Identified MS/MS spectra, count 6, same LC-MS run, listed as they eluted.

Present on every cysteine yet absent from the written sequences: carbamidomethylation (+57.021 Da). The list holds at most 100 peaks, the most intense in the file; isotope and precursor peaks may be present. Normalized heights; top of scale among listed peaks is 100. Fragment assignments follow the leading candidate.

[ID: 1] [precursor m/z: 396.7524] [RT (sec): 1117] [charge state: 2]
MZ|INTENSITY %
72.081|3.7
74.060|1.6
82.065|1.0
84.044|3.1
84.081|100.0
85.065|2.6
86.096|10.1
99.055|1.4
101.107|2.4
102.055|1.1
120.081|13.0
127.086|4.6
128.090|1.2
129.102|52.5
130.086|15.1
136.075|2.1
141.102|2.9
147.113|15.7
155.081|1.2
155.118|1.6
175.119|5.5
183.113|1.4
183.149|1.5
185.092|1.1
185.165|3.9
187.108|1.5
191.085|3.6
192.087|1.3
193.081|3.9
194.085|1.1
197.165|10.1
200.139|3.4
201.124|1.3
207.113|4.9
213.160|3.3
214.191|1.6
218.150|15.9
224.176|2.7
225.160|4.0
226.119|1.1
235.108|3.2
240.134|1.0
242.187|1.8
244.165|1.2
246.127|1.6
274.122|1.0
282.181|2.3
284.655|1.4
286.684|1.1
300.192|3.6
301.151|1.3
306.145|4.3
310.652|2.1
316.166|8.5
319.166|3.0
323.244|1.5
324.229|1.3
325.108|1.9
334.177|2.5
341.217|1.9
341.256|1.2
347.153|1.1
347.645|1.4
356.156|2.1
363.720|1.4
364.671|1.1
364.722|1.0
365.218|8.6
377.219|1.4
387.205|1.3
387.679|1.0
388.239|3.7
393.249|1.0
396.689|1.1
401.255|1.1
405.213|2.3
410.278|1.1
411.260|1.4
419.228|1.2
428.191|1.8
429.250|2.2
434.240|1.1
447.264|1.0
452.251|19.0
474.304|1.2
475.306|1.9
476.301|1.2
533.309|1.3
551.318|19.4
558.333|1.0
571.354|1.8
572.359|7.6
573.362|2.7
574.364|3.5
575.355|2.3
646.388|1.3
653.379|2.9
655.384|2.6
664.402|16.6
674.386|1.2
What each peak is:
- imm V, 72.081
- imm K-17, 84.081
- imm L/I, 86.096
- a1, 101.107
- imm F, 120.081
- y1-18, 129.102
- y1-17, 130.086
- y1, 147.113
- y2-18, 200.139
- y2-17, 201.124
- a2, 214.191
- y2, 218.150
- b2-18, 224.176
- b2-17, 225.160
- b2, 242.187
- LVS-18 internal, 282.181
- LVS internal, 300.192
- SFA internal, 306.145
- VSF-18 internal, 316.166
- b3-18, 323.244
- b3-17, 324.229
- VSF internal, 334.177
- b3, 341.256
- y3, 365.218
- parent-17^2, 388.239
- VSFA internal, 405.213
- b4-18, 410.278
- b4-17, 411.260
- y4-18, 434.240
- y4, 452.251
- y5-18, 533.309
- y5, 551.318
- b5-17, 558.333
- b5, 575.355
- b6, 646.388
- y6, 664.402
First choice: KLVSFAK
Posterior probability: 0.99

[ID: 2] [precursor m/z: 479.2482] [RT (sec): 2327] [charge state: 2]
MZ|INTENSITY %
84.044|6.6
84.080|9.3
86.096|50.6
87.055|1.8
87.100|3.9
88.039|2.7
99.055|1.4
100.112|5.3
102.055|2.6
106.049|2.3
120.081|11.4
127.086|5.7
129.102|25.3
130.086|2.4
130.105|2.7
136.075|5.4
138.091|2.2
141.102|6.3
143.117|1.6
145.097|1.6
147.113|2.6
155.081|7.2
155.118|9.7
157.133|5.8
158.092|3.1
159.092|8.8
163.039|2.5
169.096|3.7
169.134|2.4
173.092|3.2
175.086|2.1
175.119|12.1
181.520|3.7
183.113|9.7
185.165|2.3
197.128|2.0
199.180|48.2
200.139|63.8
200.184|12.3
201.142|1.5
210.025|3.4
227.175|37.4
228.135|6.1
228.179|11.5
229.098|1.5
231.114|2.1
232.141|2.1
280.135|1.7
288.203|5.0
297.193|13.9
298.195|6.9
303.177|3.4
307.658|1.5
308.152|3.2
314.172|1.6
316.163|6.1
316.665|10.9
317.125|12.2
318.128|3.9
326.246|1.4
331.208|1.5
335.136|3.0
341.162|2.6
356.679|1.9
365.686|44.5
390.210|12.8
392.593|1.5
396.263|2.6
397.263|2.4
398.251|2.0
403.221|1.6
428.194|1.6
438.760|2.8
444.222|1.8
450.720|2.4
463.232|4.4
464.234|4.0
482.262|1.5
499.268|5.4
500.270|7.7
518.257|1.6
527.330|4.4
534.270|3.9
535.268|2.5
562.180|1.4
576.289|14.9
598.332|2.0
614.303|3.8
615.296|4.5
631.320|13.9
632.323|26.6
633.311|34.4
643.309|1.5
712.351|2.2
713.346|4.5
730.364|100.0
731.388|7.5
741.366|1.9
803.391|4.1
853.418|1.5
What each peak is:
- imm L/I, 86.096
- a1, 87.055
- imm L/I M+1, 87.100
- PG-28 internal, 127.086
- PG internal, 155.081
- y1-17, 158.092
- imm W, 159.092
- y1, 175.119
- a2, 200.139
- a2 M+1, 201.142
- b2, 228.135
- y5-17^2, 280.135
- a3, 297.193
- y3, 303.177
- y6-18^2, 308.152
- PGW internal, 341.162
- y7-18^2, 356.679
- y7^2, 365.686
- y4, 390.210
- PGWS internal, 428.194
- y5, 576.289
- y6-18, 615.296
- y6, 633.311
- y7, 730.364
First choice: NLPGWSGAR
Posterior probability: 0.98

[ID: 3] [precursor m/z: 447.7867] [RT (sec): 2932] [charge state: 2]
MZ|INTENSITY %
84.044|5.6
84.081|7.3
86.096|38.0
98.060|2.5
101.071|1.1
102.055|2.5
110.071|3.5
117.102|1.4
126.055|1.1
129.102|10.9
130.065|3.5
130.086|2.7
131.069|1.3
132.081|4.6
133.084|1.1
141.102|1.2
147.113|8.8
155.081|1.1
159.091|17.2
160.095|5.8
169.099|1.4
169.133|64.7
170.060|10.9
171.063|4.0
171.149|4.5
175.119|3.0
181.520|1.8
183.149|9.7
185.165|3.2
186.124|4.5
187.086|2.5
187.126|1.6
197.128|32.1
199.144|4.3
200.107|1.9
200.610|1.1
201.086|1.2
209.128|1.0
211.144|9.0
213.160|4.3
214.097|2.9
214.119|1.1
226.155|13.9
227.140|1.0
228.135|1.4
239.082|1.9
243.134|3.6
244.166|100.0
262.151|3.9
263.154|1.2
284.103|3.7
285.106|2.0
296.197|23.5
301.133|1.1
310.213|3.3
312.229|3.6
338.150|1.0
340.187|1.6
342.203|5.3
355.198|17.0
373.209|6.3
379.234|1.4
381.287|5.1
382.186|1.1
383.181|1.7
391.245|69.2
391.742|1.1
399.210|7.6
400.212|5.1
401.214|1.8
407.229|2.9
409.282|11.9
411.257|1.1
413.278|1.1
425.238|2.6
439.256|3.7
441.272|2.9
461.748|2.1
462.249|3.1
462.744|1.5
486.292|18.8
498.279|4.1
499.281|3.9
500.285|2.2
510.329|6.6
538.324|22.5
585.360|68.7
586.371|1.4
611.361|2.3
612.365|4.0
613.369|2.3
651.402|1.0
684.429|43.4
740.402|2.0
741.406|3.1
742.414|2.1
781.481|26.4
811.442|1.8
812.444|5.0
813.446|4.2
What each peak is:
- imm E-18, 84.044
- imm K-17, 84.081
- imm L/I, 86.096
- imm E, 102.055
- y1-18, 129.102
- y1-17, 130.086
- y1, 147.113
- PV-28 internal, 169.133
- VV-28 internal, 171.149
- a2, 183.149
- VL-28 internal, 185.165
- PV internal, 197.128
- VV internal, 199.144
- b2, 211.144
- VL internal, 213.160
- y2-18, 226.155
- y2-17, 227.140
- LE internal, 243.134
- y2, 244.166
- PVV internal, 296.197
- b3, 310.213
- VVL internal, 312.229
- LEP internal, 340.187
- VLE internal, 342.203
- y3-18, 355.198
- y3, 373.209
- a4, 381.287
- y7^2, 391.245
- b4, 409.282
- VLEP internal, 439.256
- VVLE internal, 441.272
- y4, 486.292
- PVVLE internal, 538.324
- y5, 585.360
- b6, 651.402
- y6, 684.429
- y7, 781.481
First choice: IPVVLEPK
Posterior probability: 0.99
Likely also present: WNVQAELVHSR/3 at m/z 446.90, with y1 175.119, y2 262.151, y3 399.210, y4 498.279, y5 611.361, y6 740.402, y7 811.442

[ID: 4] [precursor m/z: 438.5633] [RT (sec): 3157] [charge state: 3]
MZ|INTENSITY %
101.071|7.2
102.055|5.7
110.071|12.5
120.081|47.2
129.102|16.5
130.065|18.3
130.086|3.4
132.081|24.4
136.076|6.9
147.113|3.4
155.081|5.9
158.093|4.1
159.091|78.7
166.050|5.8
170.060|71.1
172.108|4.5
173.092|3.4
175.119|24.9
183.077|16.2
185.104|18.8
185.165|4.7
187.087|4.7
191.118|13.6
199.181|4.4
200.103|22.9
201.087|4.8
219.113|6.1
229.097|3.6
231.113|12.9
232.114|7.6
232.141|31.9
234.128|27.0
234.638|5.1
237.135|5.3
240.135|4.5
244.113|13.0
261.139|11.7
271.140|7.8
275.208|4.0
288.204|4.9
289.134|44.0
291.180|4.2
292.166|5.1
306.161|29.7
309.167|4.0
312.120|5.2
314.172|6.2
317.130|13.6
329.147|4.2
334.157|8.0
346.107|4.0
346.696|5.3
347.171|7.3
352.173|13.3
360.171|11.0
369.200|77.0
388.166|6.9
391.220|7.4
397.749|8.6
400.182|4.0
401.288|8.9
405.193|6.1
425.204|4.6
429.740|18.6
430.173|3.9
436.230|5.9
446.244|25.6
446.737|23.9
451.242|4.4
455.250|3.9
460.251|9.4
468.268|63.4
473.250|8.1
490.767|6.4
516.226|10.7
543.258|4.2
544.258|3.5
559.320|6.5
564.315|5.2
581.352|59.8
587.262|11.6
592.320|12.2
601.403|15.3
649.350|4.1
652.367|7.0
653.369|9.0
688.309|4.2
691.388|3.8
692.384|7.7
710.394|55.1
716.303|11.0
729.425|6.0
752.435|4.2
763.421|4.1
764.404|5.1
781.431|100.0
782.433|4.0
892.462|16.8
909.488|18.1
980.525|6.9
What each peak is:
- imm Q, 101.071
- imm E, 102.055
- imm H, 110.071
- imm F, 120.081
- y1-17, 158.093
- imm W, 159.091
- AQ-28 internal, 172.108
- AE-28 internal, 173.092
- y1, 175.119
- AE-18 internal, 183.077
- y3^2, 185.104
- FA-28 internal, 191.118
- AQ internal, 200.103
- AE internal, 201.087
- FA internal, 219.113
- y2, 232.141
- y4^2, 234.638
- VH internal, 237.135
- AQA internal, 271.140
- y5^2, 291.180
- a2, 306.161
- AEL internal, 314.172
- QAE internal, 329.147
- b2, 334.157
- y6-18^2, 346.696
- FAQ internal, 347.171
- y3-17, 352.173
- y3, 369.200
- y7^2, 391.220
- AQAE internal, 400.182
- b3, 405.193
- y8-18^2, 446.244
- y8-17^2, 446.737
- y4-17, 451.242
- y8^2, 455.250
- y4, 468.268
- y9^2, 490.767
- b4-17, 516.226
- y5, 581.352
- b5-17, 587.262
- y6-18, 692.384
- y6, 710.394
- b6-17, 716.303
- y7-18, 763.421
- y7-17, 764.404
- y7, 781.431
- y7 M+1, 782.433
- y8-17, 892.462
- y8, 909.488
- y9, 980.525
First choice: WFAQAELVHGR
Posterior probability: 0.99

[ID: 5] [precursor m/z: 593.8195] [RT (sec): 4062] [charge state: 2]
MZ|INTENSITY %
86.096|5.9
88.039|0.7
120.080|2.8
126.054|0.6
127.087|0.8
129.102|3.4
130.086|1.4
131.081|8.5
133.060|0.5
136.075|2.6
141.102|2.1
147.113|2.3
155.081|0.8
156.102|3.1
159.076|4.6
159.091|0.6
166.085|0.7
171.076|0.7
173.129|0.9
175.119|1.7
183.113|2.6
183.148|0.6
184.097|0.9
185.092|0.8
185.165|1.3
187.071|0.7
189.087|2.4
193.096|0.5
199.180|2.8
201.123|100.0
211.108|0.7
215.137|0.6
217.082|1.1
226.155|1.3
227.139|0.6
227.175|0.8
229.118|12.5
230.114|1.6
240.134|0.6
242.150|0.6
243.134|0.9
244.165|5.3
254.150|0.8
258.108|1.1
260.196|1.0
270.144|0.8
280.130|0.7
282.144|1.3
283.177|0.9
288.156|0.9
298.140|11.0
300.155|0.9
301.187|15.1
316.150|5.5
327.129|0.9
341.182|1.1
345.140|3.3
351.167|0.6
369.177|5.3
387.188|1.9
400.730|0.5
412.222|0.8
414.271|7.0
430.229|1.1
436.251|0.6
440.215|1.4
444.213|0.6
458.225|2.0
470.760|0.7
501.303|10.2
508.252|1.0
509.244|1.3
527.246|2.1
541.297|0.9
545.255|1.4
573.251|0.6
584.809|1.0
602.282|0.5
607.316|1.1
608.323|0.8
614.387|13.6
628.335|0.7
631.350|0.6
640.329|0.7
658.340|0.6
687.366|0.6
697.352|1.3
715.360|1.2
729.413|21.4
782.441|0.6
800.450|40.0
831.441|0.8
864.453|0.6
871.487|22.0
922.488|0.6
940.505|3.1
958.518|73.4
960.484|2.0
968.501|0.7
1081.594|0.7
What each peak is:
- imm L/I, 86.096
- a1, 88.039
- GP-28 internal, 127.087
- y1-18, 129.102
- y1-17, 130.086
- SA-28 internal, 131.081
- y1, 147.113
- GP internal, 155.081
- SA internal, 159.076
- AD internal, 187.071
- a2, 201.123
- b2-18, 211.108
- y2-18, 226.155
- y2-17, 227.139
- b2, 229.118
- SAA internal, 230.114
- y2, 244.165
- AAD internal, 258.108
- y3-18, 283.177
- a3, 288.156
- b3-18, 298.140
- ADL internal, 300.155
- y3, 301.187
- b3, 316.150
- SAAD internal, 345.140
- b4-18, 369.177
- b4, 387.188
- y8^2, 400.730
- y4, 414.271
- a5, 430.229
- y9^2, 436.251
- b5-18, 440.215
- b5, 458.225
- y10-18^2, 470.760
- y5, 501.303
- a6, 545.255
- b6, 573.251
- parent-18^2, 584.809
- y6, 614.387
- y7, 729.413
- y8-18, 782.441
- y8, 800.450
- y9, 871.487
- y10-18, 940.505
- y10, 958.518
First choice: DISAADLSLGPK
Posterior probability: 0.99

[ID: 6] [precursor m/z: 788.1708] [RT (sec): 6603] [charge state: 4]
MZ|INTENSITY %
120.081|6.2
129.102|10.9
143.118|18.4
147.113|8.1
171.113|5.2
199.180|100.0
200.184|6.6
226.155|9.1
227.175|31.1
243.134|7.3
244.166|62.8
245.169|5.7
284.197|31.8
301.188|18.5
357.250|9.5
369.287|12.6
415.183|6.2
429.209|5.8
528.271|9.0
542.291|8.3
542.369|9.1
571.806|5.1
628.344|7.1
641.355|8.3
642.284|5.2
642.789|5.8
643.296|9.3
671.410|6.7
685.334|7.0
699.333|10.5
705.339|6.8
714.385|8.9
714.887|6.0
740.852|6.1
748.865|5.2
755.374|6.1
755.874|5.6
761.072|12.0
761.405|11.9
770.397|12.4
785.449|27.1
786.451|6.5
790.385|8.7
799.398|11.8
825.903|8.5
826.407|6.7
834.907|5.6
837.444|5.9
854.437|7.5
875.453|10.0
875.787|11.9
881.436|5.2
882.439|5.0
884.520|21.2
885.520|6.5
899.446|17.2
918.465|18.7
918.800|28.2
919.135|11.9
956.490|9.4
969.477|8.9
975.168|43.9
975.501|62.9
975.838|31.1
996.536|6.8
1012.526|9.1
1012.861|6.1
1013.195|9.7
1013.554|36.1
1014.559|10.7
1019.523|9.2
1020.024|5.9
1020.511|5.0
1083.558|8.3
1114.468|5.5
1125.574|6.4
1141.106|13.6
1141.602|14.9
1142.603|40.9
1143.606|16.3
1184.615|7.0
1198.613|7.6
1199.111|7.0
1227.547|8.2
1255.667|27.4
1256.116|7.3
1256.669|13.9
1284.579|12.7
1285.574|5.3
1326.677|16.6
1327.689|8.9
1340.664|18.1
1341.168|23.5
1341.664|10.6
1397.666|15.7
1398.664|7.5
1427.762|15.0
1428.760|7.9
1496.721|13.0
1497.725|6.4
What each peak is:
- y1-18, 129.102
- LG-28 internal, 143.118
- y1, 147.113
- LG internal, 171.113
- a2, 199.180
- a2 M+1, 200.184
- y2-18, 226.155
- b2, 227.175
- IE internal, 243.134
- y2, 244.166
- y2 M+1, 245.169
- b3, 284.197
- y3, 357.250
- GIED internal, 415.183
- NEGK internal, 429.209
- y5, 542.369
- y10^2, 571.806
- y11^2, 628.344
- b6, 641.355
- y6, 671.410
- y13^2, 714.385
- y13^2 M+1, 714.887
- y21^3, 761.072
- y21^3 M+1, 761.405
- y7, 785.449
- y7 M+1, 786.451
- y24^3, 875.453
- y24^3 M+1, 875.787
- y8, 884.520
- y8 M+1, 885.520
- y25^3, 918.465
- y25^3 M+1, 918.800
- y25^3 M+2, 919.135
- y27^3, 975.168
- y27^3 M+1, 975.501
- y27^3 M+2, 975.838
- y9-17, 996.536
- y9, 1013.554
- y9 M+1, 1014.559
- y10-17, 1125.574
- y21^2, 1141.106
- y21^2 M+1, 1141.602
- y10, 1142.603
- y10 M+1, 1143.606
- y22^2, 1198.613
- y22^2 M+1, 1199.111
- y13, 1427.762
- y13 M+1, 1428.760
First choice: LLGIEDLDGPTRDDLVTALEEVNEGKIPK
Posterior probability: 0.99

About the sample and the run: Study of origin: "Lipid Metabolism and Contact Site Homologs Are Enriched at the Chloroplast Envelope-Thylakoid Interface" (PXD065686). The material is from Lathyrus oleraceus. Recorded for this sample: material: chloroplast membrane fraction; extract: sucrose gradient membrane fraction, in-gel tryptic digest. Cleavage enzyme: trypsin. Instrument: Orbitrap Eclipse.